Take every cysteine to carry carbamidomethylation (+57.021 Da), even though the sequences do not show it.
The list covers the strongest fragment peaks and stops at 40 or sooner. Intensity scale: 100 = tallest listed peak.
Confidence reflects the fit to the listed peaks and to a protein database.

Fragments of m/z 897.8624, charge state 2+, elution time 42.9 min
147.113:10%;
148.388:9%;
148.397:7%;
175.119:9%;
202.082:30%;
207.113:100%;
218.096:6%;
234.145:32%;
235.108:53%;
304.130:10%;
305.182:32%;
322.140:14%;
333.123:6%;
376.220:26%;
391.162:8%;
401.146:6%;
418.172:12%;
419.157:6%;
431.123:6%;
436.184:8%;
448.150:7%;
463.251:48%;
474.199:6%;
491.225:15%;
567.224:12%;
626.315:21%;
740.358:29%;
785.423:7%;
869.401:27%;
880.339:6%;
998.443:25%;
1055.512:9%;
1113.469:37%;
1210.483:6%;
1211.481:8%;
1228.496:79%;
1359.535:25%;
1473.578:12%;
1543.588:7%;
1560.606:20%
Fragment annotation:
y1+	147.113
y2+	234.145
y3+	305.182
y4+	376.220
y5+	463.251
y6+	626.315
y7+	740.358
y8+	869.401
y9+	998.443
y10+	1113.469
y11+	1228.496
y12+	1359.535
y13+	1473.578
y14+	1560.606
b2+	235.108
b3+	322.140
b4+	436.184
b5+	567.224
y11-H2O+	1210.483
y11-NH3+	1211.481
b3-H2O+	304.130
b4-H2O+	418.172
b4-NH3+	419.157
a2+	207.113
internal SN	202.082
internal SNM	333.123
internal SNMD	448.150
Best match: SFSNMDDEENYSAASK, 0.99
Modified residues: none | Chemical formula: C73H107N19O32S | Theoretical neutral mass: 1793.7050 Da | Share of listed intensity explained: 87% | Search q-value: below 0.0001 | Protein match: Centromere/kinetochore protein zw10 homolog (Zw10, G3ILM5) | Position in protein: 609-624 | Protein's organism: Cricetulus griseus | Order not fixed by the main ion series: S1-F2

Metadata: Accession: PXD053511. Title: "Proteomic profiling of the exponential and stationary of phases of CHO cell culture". The sample material stems from Cricetulus griseus. Sample details: strain: CHO-K1GS (non-antibody producing); material: cell pellet; medium: CD FortiCHO with 4 mM L-glutamine; treatment: cycloheximide before harvest; dose: 100 µg/ml for 5 min; time: 96 h (exponential phase). The proteins were cleaved with trypsin. Measured on Orbitrap Eclipse (HCD).